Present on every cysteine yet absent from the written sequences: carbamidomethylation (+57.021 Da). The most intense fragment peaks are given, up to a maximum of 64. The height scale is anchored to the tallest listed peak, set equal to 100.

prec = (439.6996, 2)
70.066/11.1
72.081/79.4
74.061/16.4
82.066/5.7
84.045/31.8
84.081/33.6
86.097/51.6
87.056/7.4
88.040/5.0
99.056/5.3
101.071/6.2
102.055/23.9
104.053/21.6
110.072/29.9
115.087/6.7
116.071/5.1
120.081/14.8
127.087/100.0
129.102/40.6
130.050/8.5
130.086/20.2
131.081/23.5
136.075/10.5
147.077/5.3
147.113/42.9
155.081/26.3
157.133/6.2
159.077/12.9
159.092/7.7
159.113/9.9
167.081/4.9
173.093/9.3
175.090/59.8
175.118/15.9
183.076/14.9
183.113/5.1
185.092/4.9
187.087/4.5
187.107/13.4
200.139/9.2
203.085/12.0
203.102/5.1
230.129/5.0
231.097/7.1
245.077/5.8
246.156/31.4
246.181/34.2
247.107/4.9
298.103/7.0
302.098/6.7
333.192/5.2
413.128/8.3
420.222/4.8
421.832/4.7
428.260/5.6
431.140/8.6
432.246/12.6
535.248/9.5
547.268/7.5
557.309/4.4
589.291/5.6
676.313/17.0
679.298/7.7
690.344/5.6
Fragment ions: 72.081 = V immonium; 84.045 = E-18 immonium; 84.081 = K-17 immonium; 88.040 = D immonium; 102.055 = E immonium; 104.053 = M immonium; 129.102 = y(1)-18; 130.086 = y(1)-17; 147.113 = y(1); 175.090 = a(2); 203.085 = b(2); 246.181 = y(2); 302.098 = int DAD; 431.140 = int EDAD; 432.246 = y(4); 547.268 = y(5); 676.313 = y(6)
Candidates, best first:
#1 AMEDADVK (99%)
Explained intensity: 44%
Backbone bonds with an ion: 5 of 7
Observed mass: 877.385 Da
Order not fixed by the main ion series: A1-M2, A5-D6

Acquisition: Sampled organism(s): Glycine max. The sample: material: leaf; setting: growth chamber, vermiculite; time: 28 days after planting. The digestion used trypsin. Which instrument? Q Exactive HF.